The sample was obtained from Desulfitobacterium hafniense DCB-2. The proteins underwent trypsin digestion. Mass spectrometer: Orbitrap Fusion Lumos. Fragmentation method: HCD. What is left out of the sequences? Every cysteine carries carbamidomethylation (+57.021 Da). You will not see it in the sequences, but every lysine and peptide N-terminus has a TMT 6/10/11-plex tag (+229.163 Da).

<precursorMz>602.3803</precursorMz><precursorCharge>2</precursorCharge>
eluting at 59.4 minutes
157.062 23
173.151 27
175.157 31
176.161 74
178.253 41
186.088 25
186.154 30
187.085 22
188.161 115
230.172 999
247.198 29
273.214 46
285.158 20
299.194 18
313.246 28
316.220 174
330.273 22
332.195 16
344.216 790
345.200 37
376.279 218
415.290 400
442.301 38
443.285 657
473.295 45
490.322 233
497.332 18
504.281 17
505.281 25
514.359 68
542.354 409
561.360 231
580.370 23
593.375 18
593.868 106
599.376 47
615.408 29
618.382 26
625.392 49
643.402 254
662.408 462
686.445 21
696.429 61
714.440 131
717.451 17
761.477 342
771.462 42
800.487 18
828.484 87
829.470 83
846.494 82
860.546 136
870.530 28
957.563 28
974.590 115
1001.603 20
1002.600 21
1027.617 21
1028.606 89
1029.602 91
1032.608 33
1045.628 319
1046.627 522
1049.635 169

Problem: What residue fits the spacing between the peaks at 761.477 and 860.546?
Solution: Gap: 99.069 | Match: valine (V) | Residue mass: 99.068

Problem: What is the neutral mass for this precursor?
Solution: Result 1202.746 Da; calc: (m/z − 1.00728) × 2.

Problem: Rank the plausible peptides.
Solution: {"NVVTANK": "99%"}

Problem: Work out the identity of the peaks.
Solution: 376.279 (y1+) | 490.322 (y2+) | 561.360 (y3+) | 662.408 (y4+) | 761.477 (y5+) | 860.546 (y6+) | 344.216 (b1+) | 443.285 (b2+) | 542.354 (b3+) | 643.402 (b4+) | 714.440 (b5+) | 828.484 (b6+) | 473.295 (y2-NH3+) | 625.392 (b4-H2O+) | 696.429 (b5-H2O+) | 316.220 (a1+) | 415.290 (a2+) | 514.359 (a3+) | 615.408 (a4+) | 686.445 (a5+) | 800.487 (a6+) | 593.375 (p-H2O++) | 593.868 (p-NH3++) | 186.088 (internal AN) | 230.172 (tag ion)

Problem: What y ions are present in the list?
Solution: y1, y2, y3, y4, y5 and y6.

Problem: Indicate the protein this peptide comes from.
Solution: Homoserine dehydrogenase (Dhaf_2479, B8FU93), residues 98 to 104.

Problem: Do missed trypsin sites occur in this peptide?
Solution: Missed sites: 0.